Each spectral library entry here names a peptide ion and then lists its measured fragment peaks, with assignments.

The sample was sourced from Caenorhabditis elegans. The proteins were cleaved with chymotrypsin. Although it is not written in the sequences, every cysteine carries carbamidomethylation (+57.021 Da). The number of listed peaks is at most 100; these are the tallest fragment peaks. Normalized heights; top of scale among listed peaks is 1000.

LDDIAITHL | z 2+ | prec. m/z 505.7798
  (110.0715 m/z, 212) [imm. H]
  (120.0809 m/z, 26)
  (122.0814 m/z, 18)
  (129.1025 m/z, 37)
  (138.0665 m/z, 23)
  (156.0770 m/z, 38)
  (157.1338 m/z, 103) [internal IA-CO]
  (164.0821 m/z, 20)
  (166.0612 m/z, 16)
  (166.0866 m/z, 27)
  (182.0812 m/z, 15)
  (183.1131 m/z, 280)
  (183.1494 m/z, 15)
  (185.1287 m/z, 80) [internal IA]
  (187.1078 m/z, 14)
  (187.1445 m/z, 159) [internal IT-CO]
  (193.1086 m/z, 20)
  (195.0879 m/z, 61)
  (197.1289 m/z, 12) [internal IT-H2O]
  (200.1393 m/z, 13)
  (201.1238 m/z, 635) [a(2)]
  (211.1193 m/z, 67) [internal TH-CO]
  (215.1395 m/z, 100) [internal IT]
  (221.1035 m/z, 28) [internal TH-H2O]
  (223.1555 m/z, 34)
  (229.1187 m/z, 532) [b(2)]
  (231.0615 m/z, 41) [internal DD]
  (239.1143 m/z, 414) [internal TH]
  (251.1506 m/z, 123) [y(2)-H2O]
  (257.1248 m/z, 49)
  (263.1974 m/z, 18)
  (268.1661 m/z, 28) [internal AIT-H2O]
  (269.1613 m/z, 1000) [y(2)]
  (272.1607 m/z, 39)
  (277.1665 m/z, 23)
  (286.1767 m/z, 42) [internal AIT]
  (298.1406 m/z, 40)
  (300.1560 m/z, 176) [internal DIA]
  (308.1717 m/z, 17)
  (316.1504 m/z, 37) [a(3)]
  (322.1398 m/z, 17)
  (324.1203 m/z, 16)
  (326.1349 m/z, 51) [b(3)-H2O]
  (334.1880 m/z, 33)
  (336.1690 m/z, 12)
  (344.1456 m/z, 903) [b(3)]
  (352.1986 m/z, 139) [y(3)-H2O]
  (362.1815 m/z, 13)
  (370.2089 m/z, 750) [y(3)]
  (377.2303 m/z, 35)
  (379.2093 m/z, 12)
  (381.2495 m/z, 13)
  (383.1925 m/z, 17)
  (385.2459 m/z, 13)
  (393.2135 m/z, 64)
  (395.2405 m/z, 83)
  (397.1733 m/z, 23)
  (405.2253 m/z, 45)
  (409.1726 m/z, 65)
  (411.2247 m/z, 106)
  (413.2394 m/z, 37) [internal DIAI]
  (415.1830 m/z, 226) [internal DDIA]
  (423.2357 m/z, 130) [internal AITH]
  (427.1854 m/z, 15)
  (429.2350 m/z, 67) [a(4)]
  (441.2455 m/z, 43)
  (456.7505 m/z, 20)
  (457.2285 m/z, 14) [b(4)]
  (465.2828 m/z, 25) [y(4)-H2O]
  (483.2934 m/z, 220) [y(4)]
  (490.3141 m/z, 12)
  (496.2764 m/z, 21)
  (498.2205 m/z, 14)
  (508.2408 m/z, 30)
  (508.3246 m/z, 44)
  (514.2875 m/z, 47)
  (518.3098 m/z, 30)
  (528.2673 m/z, 46) [b(5)]
  (536.3197 m/z, 95) [y(5)-H2O]
  (554.3305 m/z, 506) [y(5)]
  (564.3138 m/z, 12)
  (611.3046 m/z, 21)
  (623.3527 m/z, 20)
  (629.3134 m/z, 30)
  (633.3359 m/z, 33)
  (649.4047 m/z, 23) [y(6)-H2O]
  (651.3461 m/z, 48)
  (667.4141 m/z, 133) [y(6)]
  (669.3606 m/z, 37)
  (678.3453 m/z, 21)
  (686.3928 m/z, 13)
  (748.3619 m/z, 34)
  (764.4319 m/z, 21) [y(7)-H2O]
  (766.3727 m/z, 31)
  (777.4166 m/z, 17)
  (782.4415 m/z, 175) [y(7)]
  (784.3871 m/z, 19)
  (879.4587 m/z, 28) [b(8)]
  (894.4808 m/z, 12)
  (897.4666 m/z, 206) [y(8)]
Posterior probability: 99%

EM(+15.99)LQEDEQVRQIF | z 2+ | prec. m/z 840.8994
  (150.0686 m/z, 25)
  (157.1087 m/z, 24)
  (166.0863 m/z, 73) [y(1)]
  (167.0815 m/z, 193)
  (169.1340 m/z, 40)
  (178.0502 m/z, 61)
  (183.1494 m/z, 33)
  (183.4767 m/z, 27)
  (185.0923 m/z, 113)
  (195.0767 m/z, 274)
  (201.1238 m/z, 59)
  (204.5618 m/z, 28)
  (212.1030 m/z, 42)
  (213.0872 m/z, 225) [b(2)-CH4SO]
  (214.1544 m/z, 27) [internal LQ-CO]
  (225.1239 m/z, 56)
  (228.1353 m/z, 35) [internal QV]
  (230.1139 m/z, 53) [internal QE-CO]
  (233.1319 m/z, 53) [internal M(+15.99)L-CO]
  (240.0987 m/z, 43) [internal QE-H2O]
  (242.1503 m/z, 238) [internal LQ]
  (245.0768 m/z, 68) [internal ED]
  (256.1761 m/z, 34) [internal VR]
  (258.1086 m/z, 107) [internal QE]
  (259.0751 m/z, 1000) [b(2)-H2O]
  (261.1258 m/z, 41) [internal M(+15.99)L]
  (277.0858 m/z, 494) [b(2)]
  (277.7417 m/z, 27)
  (279.1708 m/z, 25) [y(2)]
  (280.1656 m/z, 92)
  (280.9956 m/z, 29)
  (285.1665 m/z, 33) [internal RQ]
  (295.4575 m/z, 29)
  (308.1612 m/z, 64)
  (325.1877 m/z, 49)
  (334.1413 m/z, 39)
  (341.1448 m/z, 33)
  (344.1648 m/z, 125)
  (356.1091 m/z, 32)
  (367.2077 m/z, 33)
  (370.2571 m/z, 43)
  (371.1938 m/z, 56) [internal LQE]
  (372.1595 m/z, 247) [b(3)-H2O]
  (373.1356 m/z, 79) [internal QED]
  (384.2353 m/z, 40) [internal QVR]
  (389.1860 m/z, 162) [internal M(+15.99)LQ]
  (389.2140 m/z, 23)
  (390.1693 m/z, 70) [b(3)]
  (414.2048 m/z, 31)
  (436.2189 m/z, 44)
  (456.1747 m/z, 32)
  (470.1973 m/z, 27)
  (470.2624 m/z, 35)
  (484.1683 m/z, 52)
  (495.2670 m/z, 47)
  (500.2188 m/z, 89) [b(4)-H2O]
  (512.2958 m/z, 30) [internal QVRQ]
  (518.2315 m/z, 34) [b(4)]
  (530.3055 m/z, 39)
  (546.3051 m/z, 73) [y(4)-NH3]
  (563.3313 m/z, 407) [y(4)]
  (628.3107 m/z, 35)
  (632.2954 m/z, 31)
  (662.4016 m/z, 182) [y(5)]
  (756.3671 m/z, 40)
  (757.3512 m/z, 104)
  (772.4432 m/z, 44)
  (790.4598 m/z, 208) [y(6)]
  (857.4180 m/z, 72)
  (868.3843 m/z, 59)
  (885.4083 m/z, 120)
  (901.4893 m/z, 79) [y(7)-H2O]
  (919.5026 m/z, 379) [y(7)]
  (947.5214 m/z, 32)
  (970.4952 m/z, 83)
  (981.4772 m/z, 32)
  (985.4704 m/z, 44)
  (996.4443 m/z, 58)
  (998.4917 m/z, 76)
  (1017.5014 m/z, 50) [y(8)-NH3]
  (1034.5292 m/z, 417) [y(8)]
  (1081.5251 m/z, 55)
  (1098.5574 m/z, 55)
  (1109.5413 m/z, 35)
  (1110.5172 m/z, 51)
  (1126.5522 m/z, 95)
  (1145.5625 m/z, 89) [y(9)-H2O]
  (1163.5719 m/z, 578) [y(9)]
  (1193.5612 m/z, 50)
  (1211.6342 m/z, 58)
  (1227.7003 m/z, 31)
  (1256.5887 m/z, 71)
  (1257.5718 m/z, 61)
  (1273.6230 m/z, 51) [y(10)-H2O]
  (1274.6071 m/z, 285) [y(10)-NH3]
  (1291.6317 m/z, 311) [y(10)]
  (1369.6799 m/z, 44)
  (1384.6105 m/z, 44) [b(11)-H2O]
  (1387.7003 m/z, 46) [y(11)-NH3]
  (1404.7147 m/z, 328) [y(11)]
Posterior probability: 99%

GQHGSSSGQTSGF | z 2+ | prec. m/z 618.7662
  (114.2180 m/z, 40)
  (114.3919 m/z, 36)
  (120.0804 m/z, 634) [imm. F]
  (122.7106 m/z, 42)
  (123.9454 m/z, 41)
  (126.3051 m/z, 39)
  (128.1452 m/z, 39)
  (129.1021 m/z, 528)
  (136.0758 m/z, 67)
  (143.0813 m/z, 59)
  (145.0607 m/z, 166) [internal GS]
  (147.0764 m/z, 91)
  (156.0763 m/z, 58)
  (156.7973 m/z, 49)
  (159.0766 m/z, 64)
  (161.0923 m/z, 118) [internal TS-CO]
  (166.0534 m/z, 57)
  (166.0862 m/z, 1000) [y(1)]
  (169.0607 m/z, 132) [b(2)-NH3]
  (169.0971 m/z, 102)
  (171.0766 m/z, 164) [internal TS-H2O]
  (171.1134 m/z, 66)
  (173.1284 m/z, 127)
  (175.1187 m/z, 84)
  (177.1024 m/z, 232)
  (183.5262 m/z, 56)
  (186.0870 m/z, 163) [b(2)]
  (189.0866 m/z, 168) [internal TS]
  (195.0762 m/z, 83)
  (195.0869 m/z, 68) [internal HG]
  (201.0862 m/z, 75)
  (209.9660 m/z, 56)
  (212.1028 m/z, 70)
  (221.1295 m/z, 77)
  (223.1078 m/z, 817) [y(2)]
  (228.0983 m/z, 185)
  (230.2455 m/z, 56)
  (231.0976 m/z, 55)
  (240.1348 m/z, 67)
  (244.1296 m/z, 68)
  (251.1496 m/z, 146)
  (255.1095 m/z, 73)
  (262.1414 m/z, 63)
  (271.4359 m/z, 37)
  (282.1205 m/z, 109) [internal HGS]
  (289.1332 m/z, 80)
  (305.1361 m/z, 285) [b(3)-H2O]
  (310.1400 m/z, 187) [y(3)]
  (323.1466 m/z, 199) [b(3)]
  (340.6407 m/z, 94) [b(8)-H2O^2]
  (346.7650 m/z, 65)
  (349.1535 m/z, 100)
  (351.1406 m/z, 73)
  (362.6554 m/z, 68)
  (380.1672 m/z, 136) [b(4)]
  (387.1505 m/z, 69)
  (395.6659 m/z, 115)
  (400.1647 m/z, 83)
  (411.1882 m/z, 82) [y(4)]
  (437.6770 m/z, 78)
  (455.1963 m/z, 125) [b(10)-H2O^2]
  (461.8277 m/z, 60)
  (467.2002 m/z, 198) [b(5)]
  (488.2837 m/z, 510)
  (530.2275 m/z, 104)
  (536.2176 m/z, 126)
  (550.2392 m/z, 81)
  (554.2332 m/z, 226) [b(6)]
  (588.2180 m/z, 114)
  (600.3735 m/z, 257)
  (602.2989 m/z, 82)
  (605.2457 m/z, 140)
  (623.2529 m/z, 202) [b(7)-H2O]
  (641.2646 m/z, 334) [b(7)]
  (671.8013 m/z, 63)
  (680.2743 m/z, 143) [b(8)-H2O]
  (698.2880 m/z, 266) [b(8)]
  (715.3135 m/z, 566)
  (724.2999 m/z, 128)
  (809.3380 m/z, 72)
  (826.3439 m/z, 662) [b(9)]
  (892.3487 m/z, 108)
  (899.3887 m/z, 94)
  (909.3842 m/z, 218) [b(10)-H2O]
  (927.3890 m/z, 212) [b(10)]
  (1014.4232 m/z, 81) [b(11)]
  (1071.4539 m/z, 91) [b(12)]
  (1175.5981 m/z, 71)
Posterior probability: 99%

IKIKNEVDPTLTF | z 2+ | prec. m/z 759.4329
  (129.1024 m/z, 629)
  (166.0866 m/z, 375) [y(1)]
  (171.1131 m/z, 157) [internal PT-CO]
  (181.0975 m/z, 272) [internal PT-H2O]
  (185.0924 m/z, 57) [internal DP-CO]
  (187.1445 m/z, 202) [internal TL-CO]
  (197.1288 m/z, 35) [internal TL-H2O]
  (197.1651 m/z, 58)
  (199.1080 m/z, 234) [internal PT]
  (213.0874 m/z, 67) [internal DP]
  (215.1396 m/z, 318) [internal TL]
  (221.1289 m/z, 105)
  (242.1868 m/z, 433) [b(2)]
  (244.0935 m/z, 138) [internal NE]
  (249.1239 m/z, 154) [y(2)-H2O]
  (267.1347 m/z, 920) [y(2)]
  (270.1820 m/z, 202)
  (277.1190 m/z, 45)
  (294.1820 m/z, 201) [internal PTL-H2O]
  (296.1250 m/z, 241) [internal DPT-H2O]
  (298.1771 m/z, 34)
  (312.1925 m/z, 121) [internal PTL]
  (314.1354 m/z, 135) [internal DPT]
  (337.2611 m/z, 62) [b(3)-H2O]
  (343.1625 m/z, 81) [internal NEV]
  (355.2714 m/z, 213) [b(3)]
  (362.2084 m/z, 94) [y(3)-H2O]
  (370.2821 m/z, 33) [internal KIK]
  (371.2303 m/z, 40)
  (380.2189 m/z, 46) [y(3)]
  (395.2300 m/z, 127)
  (409.2094 m/z, 98)
  (413.2407 m/z, 120) [internal PTLT]
  (427.2201 m/z, 36) [internal DPTL]
  (454.2312 m/z, 33)
  (458.1898 m/z, 96) [internal NEVD]
  (468.2831 m/z, 34)
  (470.7783 m/z, 147) [b(8)^2]
  (471.2579 m/z, 35) [internal KNEV]
  (483.3673 m/z, 102) [b(4)]
  (485.2734 m/z, 46) [internal IKNE]
  (528.2686 m/z, 55)
  (560.3098 m/z, 119) [y(5)-H2O]
  (567.3159 m/z, 35)
  (568.2742 m/z, 37)
  (578.3212 m/z, 162) [y(5)]
  (579.3996 m/z, 65) [b(5)-H2O]
  (584.3419 m/z, 96)
  (586.2853 m/z, 229)
  (597.4103 m/z, 56) [b(5)]
  (612.3734 m/z, 69)
  (675.3378 m/z, 32) [y(6)-H2O]
  (697.4260 m/z, 35)
  (698.4584 m/z, 33) [a(6)]
  (699.3696 m/z, 331)
  (709.4277 m/z, 46) [b(6)-NH3]
  (712.4375 m/z, 60)
  (726.4533 m/z, 144) [b(6)]
  (740.4312 m/z, 38)
  (766.3765 m/z, 52)
  (784.3860 m/z, 70)
  (797.5281 m/z, 60) [a(7)]
  (807.5125 m/z, 34) [b(7)-H2O]
  (808.4943 m/z, 75) [b(7)-NH3]
  (825.5222 m/z, 365) [b(7)]
  (827.4670 m/z, 140)
  (838.4328 m/z, 35)
  (855.4601 m/z, 40)
  (879.4593 m/z, 139)
  (893.5829 m/z, 45)
  (897.4694 m/z, 207)
  (922.5388 m/z, 143) [b(8)-H2O]
  (926.5701 m/z, 54)
  (938.6042 m/z, 48)
  (940.5487 m/z, 1000) [b(8)]
  (992.5450 m/z, 46)
  (996.5750 m/z, 76)
  (1007.5545 m/z, 80)
  (1008.6123 m/z, 99)
  (1010.5556 m/z, 91)
  (1023.5931 m/z, 66)
  (1025.5667 m/z, 78)
  (1037.6095 m/z, 89) [b(9)]
  (1041.5974 m/z, 102)
  (1053.6328 m/z, 73)
  (1092.6456 m/z, 38)
  (1093.5977 m/z, 34)
  (1110.6564 m/z, 103) [a(10)]
  (1111.6061 m/z, 44)
  (1120.6390 m/z, 541) [b(10)-H2O]
  (1138.6500 m/z, 656) [b(10)]
  (1154.6807 m/z, 37)
  (1205.7316 m/z, 40)
  (1221.6866 m/z, 58)
  (1233.7234 m/z, 107) [b(11)-H2O]
  (1239.6982 m/z, 39)
  (1251.7350 m/z, 334) [b(11)]
  (1276.6829 m/z, 44) [y(11)]
  (1334.7762 m/z, 38) [b(12)-H2O]
  (1352.7845 m/z, 42) [b(12)]
Posterior probability: 99%